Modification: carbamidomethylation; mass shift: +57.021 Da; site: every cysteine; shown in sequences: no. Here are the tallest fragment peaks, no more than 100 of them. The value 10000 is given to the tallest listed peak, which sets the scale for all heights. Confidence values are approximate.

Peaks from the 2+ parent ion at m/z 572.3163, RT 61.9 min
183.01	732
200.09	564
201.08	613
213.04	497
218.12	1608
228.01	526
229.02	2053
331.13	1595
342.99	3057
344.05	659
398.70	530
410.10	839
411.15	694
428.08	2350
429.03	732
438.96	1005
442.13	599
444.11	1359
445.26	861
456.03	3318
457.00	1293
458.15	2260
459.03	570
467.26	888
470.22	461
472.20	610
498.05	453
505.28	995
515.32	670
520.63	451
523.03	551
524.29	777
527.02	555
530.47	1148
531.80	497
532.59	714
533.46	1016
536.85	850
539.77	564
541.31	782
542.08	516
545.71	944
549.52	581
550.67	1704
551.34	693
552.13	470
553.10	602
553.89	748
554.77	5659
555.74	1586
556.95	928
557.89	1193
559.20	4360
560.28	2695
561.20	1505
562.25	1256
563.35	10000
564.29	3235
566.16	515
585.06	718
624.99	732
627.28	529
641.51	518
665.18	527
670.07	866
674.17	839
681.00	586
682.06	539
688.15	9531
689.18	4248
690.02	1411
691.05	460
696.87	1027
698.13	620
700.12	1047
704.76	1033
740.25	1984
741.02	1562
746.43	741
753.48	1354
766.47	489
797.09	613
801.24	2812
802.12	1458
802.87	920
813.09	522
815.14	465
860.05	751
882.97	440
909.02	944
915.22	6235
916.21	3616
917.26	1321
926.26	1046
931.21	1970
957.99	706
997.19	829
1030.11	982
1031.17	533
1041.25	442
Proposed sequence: LDNLEDLLAK
Probability correct: 99%
Mods: none
Chemical formula: C50H86N12O18
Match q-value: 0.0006
Precursor neutral mass: 1142.618 Da
Order not fixed by the main ion series: L1-D2
Fragment ions: 218.12 is y2 | 229.02 is b2 | 331.13 is y3 | 342.99 is b3 | 428.08 is a4 | 438.96 is b4-NH3 | 444.11 is y4 | 456.03 is b4 | 457.00 is b4 isotope | 458.15 is y8++ | 559.20 is y5 | 563.35 is precursor-H2O++ | 585.06 is b5 | 688.15 is y6 | 689.18 is y6 isotope | 700.12 is b6 | 801.24 is y7 | 802.12 is y7 isotope | 915.22 is y8 | 916.21 is y8 isotope | 926.26 is b8 | 997.19 is b9

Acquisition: Protease used: trypsin. The fragmentation method was CID. Low-resolution MS/MS; allow 0.5 m/z on fragment masses.